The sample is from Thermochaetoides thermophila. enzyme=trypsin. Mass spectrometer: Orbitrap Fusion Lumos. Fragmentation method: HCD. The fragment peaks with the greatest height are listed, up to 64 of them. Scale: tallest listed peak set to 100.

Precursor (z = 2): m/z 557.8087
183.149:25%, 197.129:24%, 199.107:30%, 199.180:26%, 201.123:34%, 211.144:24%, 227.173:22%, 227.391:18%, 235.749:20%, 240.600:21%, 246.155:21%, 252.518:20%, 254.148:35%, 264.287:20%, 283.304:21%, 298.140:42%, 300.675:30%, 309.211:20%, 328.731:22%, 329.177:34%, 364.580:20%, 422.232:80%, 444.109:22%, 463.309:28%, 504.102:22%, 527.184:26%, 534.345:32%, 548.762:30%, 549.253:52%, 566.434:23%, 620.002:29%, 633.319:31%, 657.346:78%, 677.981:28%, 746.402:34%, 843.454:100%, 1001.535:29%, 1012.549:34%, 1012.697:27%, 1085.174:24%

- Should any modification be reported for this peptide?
  None.

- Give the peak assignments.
  633.32 y(5)
746.40 y(6)
843.45 y(7)
422.23 y(7)(2+)
201.12 b(2)
254.15 b(3)-18

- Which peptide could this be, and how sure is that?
  LSAPLLDETR
P(correct): 0.99

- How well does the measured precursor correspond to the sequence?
  The m/z should be 557.8088 in theory, so the error is -0.1 ppm.

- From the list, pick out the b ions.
  b2.

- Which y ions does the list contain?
  y5, y6 and y7.